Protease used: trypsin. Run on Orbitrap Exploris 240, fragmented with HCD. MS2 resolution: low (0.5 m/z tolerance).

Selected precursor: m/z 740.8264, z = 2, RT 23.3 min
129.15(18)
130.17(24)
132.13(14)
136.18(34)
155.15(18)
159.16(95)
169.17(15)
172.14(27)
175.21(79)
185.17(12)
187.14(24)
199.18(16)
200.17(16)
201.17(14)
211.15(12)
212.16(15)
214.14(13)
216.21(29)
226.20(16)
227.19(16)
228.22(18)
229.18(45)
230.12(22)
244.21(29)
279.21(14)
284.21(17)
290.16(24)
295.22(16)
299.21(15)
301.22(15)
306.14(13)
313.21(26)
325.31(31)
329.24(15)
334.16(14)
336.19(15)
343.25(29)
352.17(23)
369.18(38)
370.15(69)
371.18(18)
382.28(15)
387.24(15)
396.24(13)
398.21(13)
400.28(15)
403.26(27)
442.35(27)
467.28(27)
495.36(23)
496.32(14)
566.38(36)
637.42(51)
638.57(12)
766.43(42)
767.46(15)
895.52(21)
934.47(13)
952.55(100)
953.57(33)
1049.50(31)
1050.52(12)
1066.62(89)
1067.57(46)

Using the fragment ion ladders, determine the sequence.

Precursor record: m/z 740.8264 | charge 2+ | neutral mass 1479.638 Da.

Stepping through the y ions from the C-terminus, beginning from water plus a proton (19.018):
y1 175.21: +156.19 = R
y2 290.16: +114.95 = D
y3 403.26: +113.10 = L/I
y4 566.38: +163.12 = Y
y5 637.42: +71.04 = A
y6 766.43: +129.01 = E
y7 895.52: +129.09 = E
y8 952.55: +57.03 = G
y9 1066.62: +114.07 = N
The gap from the last y ion to the whole peptide (MH+) is 414.03, which corresponds to an unassigned stretch

b ions: N-terminus first, starting mass one proton (1.007):
b2 172.14: +171.13 = possibly G + N (order not shown)
b3 229.18: +57.04 = G

The complement of y 1066.62 lies 185.85 from b 229.18: W

Result: <171.13>GWNGEEAYLDR, incomplete where a mass is shown. Leu and Ile weigh the same, so both are written L.

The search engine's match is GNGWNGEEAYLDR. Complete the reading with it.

Gap 171.13 -> GN (171.064)
The peptide's calculated mass is 1479.638 Da.

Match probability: 0.99
Annotated peaks: [(175.21, "y1"), (290.16, "y2"), (403.26, "y3"), (566.38, "y4"), (637.42, "y5"), (766.43, "y6"), (895.52, "y7"), (952.55, "y8"), (1066.62, "y9"), (172.14, "b2"), (229.18, "b3"), (934.47, "y8-H2O"), (1049.50, "y9-NH3"), (155.15, "b2-NH3"), (211.15, "b3-H2O"), (212.16, "b3-NH3"), (398.21, "b4-NH3"), (387.24, "a4"), (136.18, "Imm-Y"), (159.16, "Imm-W"), (638.57, "y5 iso1"), (767.46, "y6 iso1"), (953.57, "y8 iso1"), (1050.52, "y9-NH3 iso1"), (1067.57, "y9 iso1")]